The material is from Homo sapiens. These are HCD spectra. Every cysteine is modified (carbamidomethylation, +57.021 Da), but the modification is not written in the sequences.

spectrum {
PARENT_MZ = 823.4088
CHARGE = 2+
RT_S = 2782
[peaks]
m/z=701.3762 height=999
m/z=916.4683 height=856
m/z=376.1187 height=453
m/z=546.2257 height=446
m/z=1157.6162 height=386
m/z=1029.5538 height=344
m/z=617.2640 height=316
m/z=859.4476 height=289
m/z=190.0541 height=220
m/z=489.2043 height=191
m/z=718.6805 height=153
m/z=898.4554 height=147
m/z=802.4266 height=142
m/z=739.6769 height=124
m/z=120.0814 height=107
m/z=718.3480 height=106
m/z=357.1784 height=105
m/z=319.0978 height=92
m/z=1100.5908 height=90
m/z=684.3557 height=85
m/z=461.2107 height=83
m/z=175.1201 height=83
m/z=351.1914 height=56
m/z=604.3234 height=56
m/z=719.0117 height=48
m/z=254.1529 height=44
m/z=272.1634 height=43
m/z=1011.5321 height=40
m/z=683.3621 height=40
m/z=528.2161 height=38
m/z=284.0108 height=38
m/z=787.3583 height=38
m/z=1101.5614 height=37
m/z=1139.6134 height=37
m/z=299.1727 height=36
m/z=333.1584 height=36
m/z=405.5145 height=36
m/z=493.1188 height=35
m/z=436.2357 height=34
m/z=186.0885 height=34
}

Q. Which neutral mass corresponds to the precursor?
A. The calculation (m/z − 1.00728) × 2 returns 1644.803 Da.

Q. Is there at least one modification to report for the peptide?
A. Yes (acetylation on the N-terminus and oxidation on M1).

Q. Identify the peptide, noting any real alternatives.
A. (ac)-M(ox)EGIGAIGGTPPAFNR, 99%

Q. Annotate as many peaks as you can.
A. 701.3762 -> y6, 916.4683 -> y9, 376.1187 -> b3, 546.2257 -> b5, 1157.6162 -> y12, 1029.5538 -> y10, 617.2640 -> b6, 859.4476 -> y8, 190.0541 -> b1, 489.2043 -> b4, 898.4554 -> y9-H2O, 802.4266 -> y7, 120.0814 -> Imm-F, 357.1784 -> int EGIG, 319.0978 -> b2, 1100.5908 -> y11, 684.3557 -> y6-NH3, 461.2107 -> a4, 175.1201 -> y1, 604.3234 -> y5, 528.2161 -> b5-H2O, 299.1727 -> int GIGA, 333.1584 -> int AFN, 436.2357 -> y3

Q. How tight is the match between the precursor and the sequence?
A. Calc. m/z 823.4038, error +6.1 ppm.